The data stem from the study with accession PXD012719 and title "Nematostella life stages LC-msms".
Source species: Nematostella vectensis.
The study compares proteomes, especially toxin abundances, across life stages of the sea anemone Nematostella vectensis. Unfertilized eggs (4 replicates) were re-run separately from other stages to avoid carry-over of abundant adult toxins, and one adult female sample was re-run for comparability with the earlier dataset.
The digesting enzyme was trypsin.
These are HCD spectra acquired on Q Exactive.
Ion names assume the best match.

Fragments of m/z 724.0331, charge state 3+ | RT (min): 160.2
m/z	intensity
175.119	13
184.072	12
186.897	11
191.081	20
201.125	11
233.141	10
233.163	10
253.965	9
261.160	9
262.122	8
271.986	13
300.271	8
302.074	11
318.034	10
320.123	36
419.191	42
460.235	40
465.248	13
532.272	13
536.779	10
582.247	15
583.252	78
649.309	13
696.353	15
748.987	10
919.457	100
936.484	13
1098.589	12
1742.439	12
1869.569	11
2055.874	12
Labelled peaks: y7+ 919.46, b3+ 419.19, y7++ 460.24, b2+ 320.12, b1+ 191.08, b4+ 532.27, y1+ 175.12
Best hit: [+43.0058]-FEVLYSNLELPQINYER
Estimated probability: 40%
Observed mass: 2169.077 Da